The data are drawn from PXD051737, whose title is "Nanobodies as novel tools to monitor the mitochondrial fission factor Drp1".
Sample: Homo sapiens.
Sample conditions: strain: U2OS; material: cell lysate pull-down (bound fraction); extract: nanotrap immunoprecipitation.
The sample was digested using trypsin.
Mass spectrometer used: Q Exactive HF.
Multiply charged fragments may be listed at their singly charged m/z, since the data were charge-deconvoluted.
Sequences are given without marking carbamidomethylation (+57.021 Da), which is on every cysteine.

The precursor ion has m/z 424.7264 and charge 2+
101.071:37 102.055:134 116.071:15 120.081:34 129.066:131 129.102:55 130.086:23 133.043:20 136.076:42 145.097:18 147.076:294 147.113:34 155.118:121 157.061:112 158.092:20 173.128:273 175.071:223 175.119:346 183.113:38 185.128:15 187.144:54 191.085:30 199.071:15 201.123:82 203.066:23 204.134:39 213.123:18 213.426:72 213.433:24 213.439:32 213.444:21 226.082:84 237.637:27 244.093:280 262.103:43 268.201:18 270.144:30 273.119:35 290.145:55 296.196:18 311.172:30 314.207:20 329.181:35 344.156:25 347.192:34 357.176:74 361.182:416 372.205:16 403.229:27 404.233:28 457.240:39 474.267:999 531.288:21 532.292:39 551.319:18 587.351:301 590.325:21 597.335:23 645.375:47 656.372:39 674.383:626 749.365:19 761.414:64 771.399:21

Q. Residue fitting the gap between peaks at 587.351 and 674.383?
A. Between the peaks lies a gap of 87.032, matching serine (S), for which the residue mass is 87.032.

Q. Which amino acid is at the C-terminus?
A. Arginine (R)

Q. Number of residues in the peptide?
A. 8 amino acid residues.

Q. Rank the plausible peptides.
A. SSSILADR
Confidence in the match: 0.99
Not ruled out: -

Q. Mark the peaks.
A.
- 147.076: a2
- 157.061: b2-18
- 158.092: y1-17
- 173.128: internal SI-28
- 175.071: b2
- 175.119: y1
- 183.113: internal SI-18
- 185.128: internal LA
- 201.123: internal SI
- 237.637: y4^2+
- 244.093: b3-18
- 262.103: b3
- 273.119: y2-17
- 290.145: y2
- 296.196: internal SIL-18
- 314.207: internal SIL
- 329.181: y6-17^2+
- 344.156: y3-17
- 357.176: b4-18
- 361.182: y3
- 372.205: y7-18^2+
- 457.240: y4-17
- 474.267: y4
- 587.351: y5
- 656.372: y6-18
- 674.383: y6
- 761.414: y7

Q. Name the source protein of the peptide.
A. Protein transport protein Sec23A (SEC23A, Q15436), residues 639 to 646; it is shared, with other genes numbering 1.